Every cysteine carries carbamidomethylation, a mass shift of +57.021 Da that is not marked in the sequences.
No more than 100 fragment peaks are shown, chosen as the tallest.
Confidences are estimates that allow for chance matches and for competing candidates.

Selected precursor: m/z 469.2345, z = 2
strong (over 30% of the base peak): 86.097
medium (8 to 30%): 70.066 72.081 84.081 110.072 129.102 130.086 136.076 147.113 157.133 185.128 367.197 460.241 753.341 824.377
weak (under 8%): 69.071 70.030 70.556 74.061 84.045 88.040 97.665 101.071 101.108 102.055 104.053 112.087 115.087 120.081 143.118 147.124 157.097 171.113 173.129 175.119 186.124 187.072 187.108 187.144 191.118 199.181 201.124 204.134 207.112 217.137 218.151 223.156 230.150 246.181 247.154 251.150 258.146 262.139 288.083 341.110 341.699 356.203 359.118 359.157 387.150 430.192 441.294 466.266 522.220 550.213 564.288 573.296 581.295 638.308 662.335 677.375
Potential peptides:
1. IAN[Deamidated]GDVYGK	almost certain, 99%
Chemical formula: C41H64N10O15
Theoretical neutral mass: 936.4553 Da
Error: -0.9 ppm
Matched intensity: 72%
Backbone bonds with an ion: 8 of 8
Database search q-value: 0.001
Precursor neutral mass: 936.454 Da
Stretches of unproven order: none
Peaks accounted for: y1 +K at 147.113 | y2 +G at 204.134 | y3 +Y at 367.197 | y4 +V at 466.266 | y5 +D at 581.295 | y6 +G at 638.308 | y7 +N[Deamidated] at 753.341 | y8 +A at 824.377 | b2 +IA at 185.128 | y1-18 at 129.102 | y1-17 at 130.086 | y2-18 at 186.124 | y2-17 at 187.108 | a2 at 157.133 | int AN[Deamidated] at 187.072 | int N[Deamidated]GD at 288.083 | int AN[Deamidated]GD at 359.118 | int N[Deamidated]GDV at 387.150 | imm V at 72.081 | imm K-17 at 84.081 | imm L/I at 86.097 | imm D at 88.040 | imm K at 101.108 | imm Y at 136.076

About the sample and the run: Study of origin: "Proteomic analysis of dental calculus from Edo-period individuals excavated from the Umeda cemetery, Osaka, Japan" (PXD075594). Recorded for this sample: organism: Homo sapiens; material: dental calculus (archaeological). Digestion: trypsin. Instrument: Q Exactive Plus; fragmentation: HCD.